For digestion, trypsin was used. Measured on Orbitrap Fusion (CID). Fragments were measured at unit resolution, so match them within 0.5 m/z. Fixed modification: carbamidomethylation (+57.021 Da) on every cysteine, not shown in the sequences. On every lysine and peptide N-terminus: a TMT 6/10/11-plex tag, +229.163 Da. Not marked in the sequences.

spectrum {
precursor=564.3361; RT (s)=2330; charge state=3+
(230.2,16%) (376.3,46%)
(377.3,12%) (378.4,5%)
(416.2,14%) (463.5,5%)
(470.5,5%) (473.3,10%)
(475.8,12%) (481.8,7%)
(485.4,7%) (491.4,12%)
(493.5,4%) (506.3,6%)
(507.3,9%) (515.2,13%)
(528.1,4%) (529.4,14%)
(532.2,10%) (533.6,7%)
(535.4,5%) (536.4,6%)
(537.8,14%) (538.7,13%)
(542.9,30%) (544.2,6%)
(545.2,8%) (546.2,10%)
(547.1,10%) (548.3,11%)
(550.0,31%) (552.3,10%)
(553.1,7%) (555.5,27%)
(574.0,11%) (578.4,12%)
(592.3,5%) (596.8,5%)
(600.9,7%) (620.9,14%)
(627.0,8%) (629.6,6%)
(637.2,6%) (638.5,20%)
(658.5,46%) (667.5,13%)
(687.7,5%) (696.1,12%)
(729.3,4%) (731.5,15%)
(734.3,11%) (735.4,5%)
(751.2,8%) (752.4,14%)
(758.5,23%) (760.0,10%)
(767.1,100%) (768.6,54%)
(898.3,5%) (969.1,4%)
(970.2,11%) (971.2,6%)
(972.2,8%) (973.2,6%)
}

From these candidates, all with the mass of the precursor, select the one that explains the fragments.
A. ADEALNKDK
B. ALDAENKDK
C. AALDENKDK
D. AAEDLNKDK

Answer: A

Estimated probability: 0.99
Interpreted peaks: 376.3 is y1; 377.3 is y1 isotope; 416.2 is b2; 481.8 is y4++; 491.4 is y2; 545.2 is b3; 574.0 is y6++; 600.9 is b7++; 638.5 is y7++; 658.5 is b8++; 696.1 is y8++; 729.3 is b5